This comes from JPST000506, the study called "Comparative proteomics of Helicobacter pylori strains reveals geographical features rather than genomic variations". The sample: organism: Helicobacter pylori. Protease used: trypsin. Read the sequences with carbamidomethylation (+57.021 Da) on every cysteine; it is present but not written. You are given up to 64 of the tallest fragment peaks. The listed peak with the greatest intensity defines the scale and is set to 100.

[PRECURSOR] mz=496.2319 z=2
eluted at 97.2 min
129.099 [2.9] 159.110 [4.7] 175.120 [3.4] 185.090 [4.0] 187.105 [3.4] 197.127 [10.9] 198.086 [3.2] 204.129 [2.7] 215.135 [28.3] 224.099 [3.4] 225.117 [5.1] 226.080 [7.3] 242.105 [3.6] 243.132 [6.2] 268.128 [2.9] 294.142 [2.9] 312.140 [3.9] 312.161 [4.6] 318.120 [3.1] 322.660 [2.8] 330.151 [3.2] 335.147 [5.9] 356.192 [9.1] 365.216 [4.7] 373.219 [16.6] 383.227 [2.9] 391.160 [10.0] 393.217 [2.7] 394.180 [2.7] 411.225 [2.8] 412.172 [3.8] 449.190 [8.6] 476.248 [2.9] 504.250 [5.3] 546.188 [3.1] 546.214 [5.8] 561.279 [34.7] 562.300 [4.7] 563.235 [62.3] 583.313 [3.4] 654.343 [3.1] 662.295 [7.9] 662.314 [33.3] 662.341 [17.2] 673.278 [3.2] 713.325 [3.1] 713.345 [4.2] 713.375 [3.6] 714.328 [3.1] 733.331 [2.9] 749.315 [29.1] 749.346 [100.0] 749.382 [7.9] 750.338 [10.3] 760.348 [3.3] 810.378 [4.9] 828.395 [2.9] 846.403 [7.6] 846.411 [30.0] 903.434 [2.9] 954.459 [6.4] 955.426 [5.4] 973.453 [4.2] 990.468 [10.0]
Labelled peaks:
ion	m/z
y1	175.12
y2	335.15
y3	449.19
y4	563.24
y5	662.30
y6	749.35
b2	243.13
y2-NH3	318.12
y4-NH3	546.21
b3-H2O	312.16
b4-H2O	411.23
a2	215.14
Suggested sequence: EISVNNCR (very strong)
Mods: only the fixed ones
Monoisotopic mass: 990.4553 Da
Intensity explained: 39%
Bonds covered: 6 of 7
Measured neutral mass: 990.449 Da
Looks chimeric with: SGPSTGMPTR, charge 2, m/z 495.73; its peaks: y3 373.22, y5 561.28, y8 846.41, y9 903.43